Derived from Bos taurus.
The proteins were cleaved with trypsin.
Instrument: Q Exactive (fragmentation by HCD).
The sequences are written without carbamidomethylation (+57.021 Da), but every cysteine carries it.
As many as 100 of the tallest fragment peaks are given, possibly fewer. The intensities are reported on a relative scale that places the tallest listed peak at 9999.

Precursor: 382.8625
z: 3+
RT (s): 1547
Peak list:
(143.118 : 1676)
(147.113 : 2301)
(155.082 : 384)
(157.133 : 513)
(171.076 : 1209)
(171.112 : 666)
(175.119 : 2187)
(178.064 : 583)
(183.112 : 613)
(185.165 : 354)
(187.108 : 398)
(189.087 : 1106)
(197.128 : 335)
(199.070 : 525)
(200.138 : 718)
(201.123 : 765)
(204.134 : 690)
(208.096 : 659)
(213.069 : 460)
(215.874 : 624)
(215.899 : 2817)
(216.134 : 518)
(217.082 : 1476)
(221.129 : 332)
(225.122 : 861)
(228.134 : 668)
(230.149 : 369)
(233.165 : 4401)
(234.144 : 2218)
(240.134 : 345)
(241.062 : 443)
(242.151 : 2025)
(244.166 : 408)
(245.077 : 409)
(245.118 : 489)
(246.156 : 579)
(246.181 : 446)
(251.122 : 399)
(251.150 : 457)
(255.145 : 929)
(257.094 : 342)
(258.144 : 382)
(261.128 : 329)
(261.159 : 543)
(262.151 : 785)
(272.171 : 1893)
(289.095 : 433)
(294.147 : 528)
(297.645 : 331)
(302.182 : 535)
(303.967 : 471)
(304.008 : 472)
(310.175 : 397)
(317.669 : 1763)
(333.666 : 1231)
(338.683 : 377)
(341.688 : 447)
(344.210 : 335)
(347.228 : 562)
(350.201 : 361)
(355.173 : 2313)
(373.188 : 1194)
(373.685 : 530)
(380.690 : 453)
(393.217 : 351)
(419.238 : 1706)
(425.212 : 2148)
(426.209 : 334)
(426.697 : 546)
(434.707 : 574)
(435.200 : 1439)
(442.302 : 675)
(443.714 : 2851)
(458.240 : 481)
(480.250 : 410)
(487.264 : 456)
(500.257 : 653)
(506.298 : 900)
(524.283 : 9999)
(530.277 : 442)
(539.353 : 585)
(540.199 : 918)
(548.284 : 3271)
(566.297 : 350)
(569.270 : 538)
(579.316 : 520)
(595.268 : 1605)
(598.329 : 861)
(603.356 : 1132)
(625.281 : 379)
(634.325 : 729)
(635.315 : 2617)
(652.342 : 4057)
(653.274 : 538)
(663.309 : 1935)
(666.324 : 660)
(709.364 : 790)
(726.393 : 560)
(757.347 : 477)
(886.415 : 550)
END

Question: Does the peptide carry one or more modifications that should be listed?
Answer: None to report.

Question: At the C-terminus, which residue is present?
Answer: That is lysine (K).

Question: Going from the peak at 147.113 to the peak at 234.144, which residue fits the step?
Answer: That is a gap of 87.031, so it matches serine (S) (residue mass 87.032).

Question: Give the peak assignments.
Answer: 147.113 = y(1) +K, 234.144 = y(2) +S, 347.228 = y(3) +I, 598.329 = y(5) +NH, 726.393 = y(6) +Q, 886.415 = y(7) +C, 443.714 = y(7)²⁺, 500.257 = y(8)²⁺ +L, 261.159 = b(2) +FL, 216.134 = y(2)-H2O, 709.364 = y(6)-NH3, 434.707 = y(7)-H2O²⁺, 435.200 = y(7)-NH3²⁺, 233.165 = a(2)

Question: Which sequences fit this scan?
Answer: FLCQNHISK (99%)

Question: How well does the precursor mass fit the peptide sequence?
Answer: theoretical_mz=382.8623; error=+0.4 ppm.

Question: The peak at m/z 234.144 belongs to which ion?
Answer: m/z 234.144 is due to y(2), that is, the last 2 residues (SK), charge 1+.

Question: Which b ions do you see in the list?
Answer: b2.

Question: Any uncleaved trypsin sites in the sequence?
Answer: There are none.